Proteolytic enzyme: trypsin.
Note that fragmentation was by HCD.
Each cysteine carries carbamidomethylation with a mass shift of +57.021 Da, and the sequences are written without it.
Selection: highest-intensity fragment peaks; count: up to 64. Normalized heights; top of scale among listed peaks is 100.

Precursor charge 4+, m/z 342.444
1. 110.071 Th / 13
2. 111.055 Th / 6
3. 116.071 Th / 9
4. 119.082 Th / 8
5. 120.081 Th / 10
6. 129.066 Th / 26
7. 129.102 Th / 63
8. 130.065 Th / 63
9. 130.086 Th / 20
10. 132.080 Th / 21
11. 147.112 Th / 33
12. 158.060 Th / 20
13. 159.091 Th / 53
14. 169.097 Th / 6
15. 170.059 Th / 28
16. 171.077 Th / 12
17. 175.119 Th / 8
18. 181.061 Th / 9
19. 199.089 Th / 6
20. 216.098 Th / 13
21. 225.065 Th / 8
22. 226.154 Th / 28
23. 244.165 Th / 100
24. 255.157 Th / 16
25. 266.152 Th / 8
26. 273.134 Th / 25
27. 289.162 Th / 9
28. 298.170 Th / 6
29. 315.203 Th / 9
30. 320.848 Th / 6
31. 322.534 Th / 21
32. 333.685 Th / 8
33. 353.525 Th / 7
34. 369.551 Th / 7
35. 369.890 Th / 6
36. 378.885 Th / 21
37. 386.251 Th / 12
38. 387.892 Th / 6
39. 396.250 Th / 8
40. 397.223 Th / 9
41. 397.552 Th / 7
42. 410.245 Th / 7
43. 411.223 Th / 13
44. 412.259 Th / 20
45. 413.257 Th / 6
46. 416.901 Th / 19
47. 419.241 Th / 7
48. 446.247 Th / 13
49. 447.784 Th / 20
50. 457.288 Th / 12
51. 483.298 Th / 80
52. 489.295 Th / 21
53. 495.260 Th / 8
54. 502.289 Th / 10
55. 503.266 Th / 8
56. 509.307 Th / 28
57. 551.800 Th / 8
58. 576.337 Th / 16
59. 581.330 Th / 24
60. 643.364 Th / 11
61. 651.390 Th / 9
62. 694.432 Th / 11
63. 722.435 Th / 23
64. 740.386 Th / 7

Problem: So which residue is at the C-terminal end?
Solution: K, that is, lysine.

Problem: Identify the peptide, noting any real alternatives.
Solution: TNWATRKPPAPK
Estimated confidence: firm, 99%

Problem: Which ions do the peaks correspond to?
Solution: y(1) (147.112), y(2) (244.165), y(3) (315.203), y(4) (412.259), y(5) (509.307), y(5)++ (255.157), y(8)++ (447.784), y(9)++ (483.298), y(9)+++ (322.534), y(10)++ (576.337), b(2) (216.098), y(1)-H2O (129.102), y(1)-NH3 (130.086), y(2)-H2O (226.154), int. PPA (266.152), int. TRK (386.251), int. ATRK (457.288), immonium W (159.091)

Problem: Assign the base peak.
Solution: For m/z 244.165, the assignment is y(2): the last 2 residues (PK), charge 1+.

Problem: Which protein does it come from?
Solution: Cytotoxic granule associated RNA binding protein TIA1 (TIA1, P31483, Homo sapiens), residues 179 to 190 (shared; other genes: 3).

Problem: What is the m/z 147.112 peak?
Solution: m/z 147.112 represents y(1), namely the last residue (K), charge 1+.